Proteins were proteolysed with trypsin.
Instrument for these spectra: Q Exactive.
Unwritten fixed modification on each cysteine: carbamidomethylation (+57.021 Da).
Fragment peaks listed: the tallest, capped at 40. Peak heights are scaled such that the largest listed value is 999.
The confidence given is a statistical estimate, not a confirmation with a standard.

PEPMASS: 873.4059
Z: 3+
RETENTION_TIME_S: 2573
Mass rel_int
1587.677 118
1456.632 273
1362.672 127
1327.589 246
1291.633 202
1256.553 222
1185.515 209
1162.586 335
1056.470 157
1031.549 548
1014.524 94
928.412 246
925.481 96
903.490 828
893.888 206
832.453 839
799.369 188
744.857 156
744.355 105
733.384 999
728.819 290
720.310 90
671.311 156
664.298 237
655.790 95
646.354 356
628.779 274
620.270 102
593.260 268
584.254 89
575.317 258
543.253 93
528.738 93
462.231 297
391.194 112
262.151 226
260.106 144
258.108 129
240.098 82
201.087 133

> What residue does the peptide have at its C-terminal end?
R (arginine).

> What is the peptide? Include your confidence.
ERQEQQEQEAAEMQAVSAIAESR (prob. 99%)

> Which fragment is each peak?
y7 733.38
y8 832.45
y9 903.49
y10 1031.55
y6 646.35
y11 1162.59
y4 462.23
b12^2+ 728.82
b10^2+ 628.78
b12 1456.63
b9^2+ 593.26
y5 575.32
b11 1327.59
b7 928.41
b11^2+ 664.30
y2 262.15
b10 1256.55
b9 1185.52
b15^2+ 893.89
y12 1291.63
b6 799.37
b8 1056.47
b5 671.31
MQ internal 260.11
EA internal 201.09
QE internal 258.11
y13 1362.67
b13 1587.68
y3 391.19
b10-17^2+ 620.27
b11-17^2+ 655.79
y10-17 1014.52
b4 543.25
b8^2+ 528.74
b12-17^2+ 720.31
b9-18^2+ 584.25
QE-18 internal 240.10

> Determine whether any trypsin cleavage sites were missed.
1: after R2.

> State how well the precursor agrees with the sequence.
The mass error is -3.0 ppm, as the calculated m/z is 873.4086.

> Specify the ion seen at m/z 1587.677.
m/z 1587.677 is b13: the first 13 residues (ERQEQQEQEAAEM), charge 1+.